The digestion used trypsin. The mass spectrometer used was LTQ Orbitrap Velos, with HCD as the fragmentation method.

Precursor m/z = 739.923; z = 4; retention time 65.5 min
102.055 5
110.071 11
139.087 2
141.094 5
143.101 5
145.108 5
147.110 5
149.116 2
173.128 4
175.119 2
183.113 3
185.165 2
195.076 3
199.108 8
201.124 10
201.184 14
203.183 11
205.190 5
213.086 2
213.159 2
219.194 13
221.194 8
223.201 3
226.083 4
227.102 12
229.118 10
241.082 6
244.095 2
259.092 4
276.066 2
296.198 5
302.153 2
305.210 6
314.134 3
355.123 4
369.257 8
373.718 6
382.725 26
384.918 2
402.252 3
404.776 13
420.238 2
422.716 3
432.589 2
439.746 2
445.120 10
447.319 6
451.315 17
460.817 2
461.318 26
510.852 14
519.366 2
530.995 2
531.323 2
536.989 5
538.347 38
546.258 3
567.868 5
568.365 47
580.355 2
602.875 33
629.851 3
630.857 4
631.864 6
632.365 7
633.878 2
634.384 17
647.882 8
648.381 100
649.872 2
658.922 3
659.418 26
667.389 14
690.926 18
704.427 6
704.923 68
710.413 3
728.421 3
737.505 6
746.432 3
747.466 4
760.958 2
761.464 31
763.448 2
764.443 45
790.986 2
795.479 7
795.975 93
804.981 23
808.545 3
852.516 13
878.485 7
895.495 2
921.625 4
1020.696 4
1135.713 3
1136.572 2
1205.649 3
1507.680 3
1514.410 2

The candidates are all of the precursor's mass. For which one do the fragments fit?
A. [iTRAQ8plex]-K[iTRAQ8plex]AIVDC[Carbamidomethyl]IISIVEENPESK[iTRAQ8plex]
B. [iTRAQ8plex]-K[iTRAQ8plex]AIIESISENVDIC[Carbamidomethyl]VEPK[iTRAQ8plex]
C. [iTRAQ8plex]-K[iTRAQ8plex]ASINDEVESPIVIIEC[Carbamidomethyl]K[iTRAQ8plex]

Answer: A
Matched b and y ions by option: 22 for A, 8 for B and 7 for C.

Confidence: firm, 99%
Assignments:
y_1: 451.315
y_2: 538.347
y_3: 667.389
y_4: 764.443
y_4^2: 382.725
y_5: 878.485
y_5^2: 439.746
y_7: 1136.572
b_1: 737.505
b_1^2: 369.257
b_2: 808.545
b_2^2: 404.776
b_3: 921.625
b_3^2: 461.318
b_4: 1020.696
b_4^2: 510.852
b_5: 1135.713
b_5^2: 568.365
b_6^2: 648.381
b_7^2: 704.923
b_8^2: 761.464
b_9^2: 804.981
y_4-H2O: 746.432
y_4-H2O^2: 373.718
b_9-H2O^2: 795.975
b_10-H2O^2: 852.516
internal-IS-CO: 173.128
internal-IS-H2O: 183.113
internal-IV-CO: 185.165
internal-PE-CO: 199.108
internal-IS: 201.124
internal-IV: 213.159
internal-EN-H2O: 226.083
internal-PE: 227.102
internal-VE: 229.118
internal-EE-H2O: 241.082
internal-EN: 244.095
internal-EE: 259.092
internal-DC[Carbamidomethyl]: 276.066
internal-PES: 314.134
Imm-E: 102.055
tag ion: 305.210